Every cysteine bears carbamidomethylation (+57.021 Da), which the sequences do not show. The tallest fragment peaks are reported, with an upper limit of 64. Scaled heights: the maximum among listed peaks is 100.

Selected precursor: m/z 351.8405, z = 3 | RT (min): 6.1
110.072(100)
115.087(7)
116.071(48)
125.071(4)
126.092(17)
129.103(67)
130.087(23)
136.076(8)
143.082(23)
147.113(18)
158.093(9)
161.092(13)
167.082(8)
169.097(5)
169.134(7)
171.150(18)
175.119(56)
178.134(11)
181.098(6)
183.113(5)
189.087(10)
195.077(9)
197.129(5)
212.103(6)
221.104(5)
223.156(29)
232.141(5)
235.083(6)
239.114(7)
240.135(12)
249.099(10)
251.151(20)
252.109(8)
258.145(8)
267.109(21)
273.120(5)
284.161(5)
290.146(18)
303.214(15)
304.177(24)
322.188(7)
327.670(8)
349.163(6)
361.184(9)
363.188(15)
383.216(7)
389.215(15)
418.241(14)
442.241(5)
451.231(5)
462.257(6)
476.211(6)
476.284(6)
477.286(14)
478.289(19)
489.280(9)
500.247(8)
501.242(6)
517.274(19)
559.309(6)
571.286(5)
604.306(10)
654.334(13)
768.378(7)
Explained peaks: 175.119: y1 +R, 290.146: y2 +D, 389.215: y3 +V, 517.274: y4 +Q, 654.334: y5 +H, 327.670: y5++, 768.378: y6 +N, 189.087: b2 +ST, 158.093: y1-NH3, 273.120: y2-NH3, 500.247: y4-NH3, 161.092: a2, 258.145: a3, 349.163: int PNH, 110.072: immonium H
Suggested sequence: STPNHQVDR
Match confidence: 0.99
Mods: none
Elemental formula: C42H68N16O16
Intensity explained: 33%
Bond coverage: 7 of 8
Source protein: Epidermal growth factor receptor kinase substrate 8 (Eps8, Q08509)
Location: 514-522
Protein's organism: Mus musculus

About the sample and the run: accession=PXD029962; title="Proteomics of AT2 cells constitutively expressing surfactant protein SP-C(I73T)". Sample source (organism): Mus musculus. The protein sample was treated with trypsin for digestion. Instrument used: Q Exactive HF. Fragmentation used: HCD.